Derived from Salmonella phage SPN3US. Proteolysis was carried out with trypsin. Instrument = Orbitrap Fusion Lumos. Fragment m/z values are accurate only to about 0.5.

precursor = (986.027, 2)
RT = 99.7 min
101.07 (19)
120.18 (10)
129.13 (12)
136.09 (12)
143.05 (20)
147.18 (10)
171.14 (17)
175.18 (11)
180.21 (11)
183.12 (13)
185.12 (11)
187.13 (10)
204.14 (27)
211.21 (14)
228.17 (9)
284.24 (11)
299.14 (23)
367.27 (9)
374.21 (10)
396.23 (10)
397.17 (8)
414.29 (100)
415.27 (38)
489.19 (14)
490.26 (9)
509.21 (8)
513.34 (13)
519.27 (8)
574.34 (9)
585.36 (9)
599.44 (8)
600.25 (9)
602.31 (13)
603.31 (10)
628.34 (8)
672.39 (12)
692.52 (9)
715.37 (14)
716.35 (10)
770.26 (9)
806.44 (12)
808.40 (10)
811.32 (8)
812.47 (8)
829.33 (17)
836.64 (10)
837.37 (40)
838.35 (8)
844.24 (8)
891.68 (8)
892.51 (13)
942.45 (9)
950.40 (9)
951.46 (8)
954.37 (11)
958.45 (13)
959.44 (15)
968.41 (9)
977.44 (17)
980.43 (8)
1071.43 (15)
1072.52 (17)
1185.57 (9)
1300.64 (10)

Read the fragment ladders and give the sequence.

The precursor has m/z 986.027 and charge 2+, which gives a neutral mass of 1970.039 Da.

y ions: C-terminus first, starting mass water plus a proton (19.018):
y1 147.18: +128.16 = K/Q
y2 204.14: +56.96 = G
y4 414.29: +210.15 = a gap that may be L/I + P (this step gives no order)
y5 513.34: +99.05 = V
y6 628.34: +115.00 = D
y7 715.37: +87.03 = S
y8 829.33: +113.96 = N
y9 958.45: +129.12 = E
y10 1071.43: +112.98 = L/I
Spacing between the final y ion and MH+: 899.62 = an unassigned stretch

b ladder from the N-terminus, baseline proton = 1.007:
b2 171.14: +170.13 = a gap that may be A + V, or G + L/I (this step gives no order)
b3 299.14: +128.00 = K/Q
b4 396.23: +97.09 = P
b5 509.21: +112.98 = L/I
b6 672.39: +163.18 = Y

Between the cleavages of b 672.39 and y 1071.43, by the precursor mass: 228.23 = a gap that may be D + L/I, or E + V, or M + P, or N + N (this step gives no order)

So far the sequence reads [gap 170.13](K/Q)PLY[gap 228.23]LENSDV[gap 210.15]G(K/Q), with masses in place of the unread parts. L stands for leucine or isoleucine, which have the same mass.

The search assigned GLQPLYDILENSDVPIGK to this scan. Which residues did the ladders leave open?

170.13 = GL (calculated 170.106)
228.23 = DI (calculated 228.111)
210.15 = PI (calculated 210.137)
Peptide mass: 1970.036 Da (calculated).

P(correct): 99%
Identified fragments: y1-H2O 129.13; immonium Y 136.09; a2 143.05; y1 147.18; b2 171.14; y2-NH3 187.13; y2 204.14; b3 299.14; b4 396.23; y4 414.29; y4 iso1 415.27; b5 509.21; y5 513.34; y6 628.34; b6 672.39; y7 715.37; y8 829.33; y15++ 837.37; y9 958.45; y10 1071.43